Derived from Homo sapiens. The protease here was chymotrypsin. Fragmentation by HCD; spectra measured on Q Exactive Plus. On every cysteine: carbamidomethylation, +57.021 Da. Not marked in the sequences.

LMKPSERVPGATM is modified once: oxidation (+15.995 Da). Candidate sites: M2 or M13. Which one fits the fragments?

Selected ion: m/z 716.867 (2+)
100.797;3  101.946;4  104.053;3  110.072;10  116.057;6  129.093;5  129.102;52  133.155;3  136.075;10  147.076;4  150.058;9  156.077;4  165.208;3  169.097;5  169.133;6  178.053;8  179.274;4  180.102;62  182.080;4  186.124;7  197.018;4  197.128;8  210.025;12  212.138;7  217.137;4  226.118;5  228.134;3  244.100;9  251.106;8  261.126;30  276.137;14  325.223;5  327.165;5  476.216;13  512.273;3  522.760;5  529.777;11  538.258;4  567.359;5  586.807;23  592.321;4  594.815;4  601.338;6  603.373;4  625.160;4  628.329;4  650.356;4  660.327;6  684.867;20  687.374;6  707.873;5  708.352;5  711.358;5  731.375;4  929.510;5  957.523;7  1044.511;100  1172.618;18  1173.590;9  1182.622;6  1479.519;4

The site is M2, and the peptide is written LM(+15.99)KPSERVPGATM. The ions b2 at 261.126, y11^2 at 586.807 and y10 at 1044.511 fit M2 and not M13.

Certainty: 99%
Peak identities: 1044.511 (y10); 261.126 (b2); 586.807 (y11^2); 684.867 (prec-CH4SO^2); 1172.618 (y11); 476.216 (y5); 150.058 (y1); 197.128 (b2-CH4SO); 251.106 (y2); 957.523 (b8); 1182.622 (b11); 660.327 (y12^2); 325.223 (b3-CH4SO); 226.118 (int. PGA); 327.165 (int. PGAT); 708.352 (prec-NH3^2); 522.760 (y10^2); 628.329 (y12-CH4SO^2); 731.375 (y7); 104.053 (imm. M)